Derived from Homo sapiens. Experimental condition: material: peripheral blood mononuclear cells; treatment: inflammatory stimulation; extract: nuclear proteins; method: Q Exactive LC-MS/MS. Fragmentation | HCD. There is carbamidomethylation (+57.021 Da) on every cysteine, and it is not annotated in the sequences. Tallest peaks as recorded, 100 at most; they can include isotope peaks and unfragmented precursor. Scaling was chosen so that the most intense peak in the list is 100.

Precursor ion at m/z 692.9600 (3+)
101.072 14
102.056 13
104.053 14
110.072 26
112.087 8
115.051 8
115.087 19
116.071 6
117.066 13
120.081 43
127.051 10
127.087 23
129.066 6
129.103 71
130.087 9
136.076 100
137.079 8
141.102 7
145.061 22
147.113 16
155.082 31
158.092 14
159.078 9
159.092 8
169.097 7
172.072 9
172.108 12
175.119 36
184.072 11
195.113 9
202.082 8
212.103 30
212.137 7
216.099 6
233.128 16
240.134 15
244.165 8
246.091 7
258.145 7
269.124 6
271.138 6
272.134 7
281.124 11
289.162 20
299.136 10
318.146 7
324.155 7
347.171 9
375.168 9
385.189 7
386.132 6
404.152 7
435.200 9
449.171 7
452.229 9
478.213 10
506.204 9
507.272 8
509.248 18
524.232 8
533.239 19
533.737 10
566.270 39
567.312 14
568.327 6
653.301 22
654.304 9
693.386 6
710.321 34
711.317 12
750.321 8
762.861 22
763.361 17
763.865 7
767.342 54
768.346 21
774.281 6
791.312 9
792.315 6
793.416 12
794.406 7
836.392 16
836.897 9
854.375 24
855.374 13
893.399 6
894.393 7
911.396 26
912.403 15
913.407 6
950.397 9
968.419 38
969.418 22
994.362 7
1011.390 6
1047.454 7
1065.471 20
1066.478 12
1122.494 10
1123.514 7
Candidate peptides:
  MGGPYGGGNYGPGGSGGSGGYGGR via the M+1 peak - fairly confident, 90%
PTMs: none
Molecular formula: C86H122N28O31S
Matched intensity: 62%
Observed mass: 2075.858 Da (M+1 peak)
Identified fragments: y1 (175.119); y3 (289.162); y4 (452.229); y5 (509.248); y6 (566.270); y7 (653.301); y8 (710.321); y9 (767.342); y10 (854.375); y11 (911.396); y12 (968.419); y13 (1065.471); y13^2 (533.239); y14 (1122.494); b3 (246.091); b5 (506.204); b9 (791.312); b11 (1011.390); y1-NH3 (158.092); y3-NH3 (272.134); y4-NH3 (435.200); y7-H2O^2 (318.146); y9-NH3 (750.321); y9-H2O^2 (375.168); y13-H2O (1047.454); y13-H2O^2 (524.232); b9-NH3 (774.281); a5 (478.213); internal GG (115.051); internal GS-CO (117.066); internal GS-H2O (127.051); internal GP-CO (127.087); internal GS (145.061); internal GP (155.082); internal GN (172.072); internal GGS-H2O (184.072); internal GGS (202.082); internal GGP (212.103); internal GPGG (269.124); internal PGGS (299.136); imm. M (104.053); imm. R-NH3 (112.087); imm. Y (136.076); imm. Y isotope (137.079); y13^2 isotope (533.737); y7 isotope (654.304); y9 isotope (768.346); b9 isotope (792.315); y10 isotope (855.374); y11 isotope (912.403); y11 2nd isotope (913.407); y12 isotope (969.418); y13 isotope (1066.478)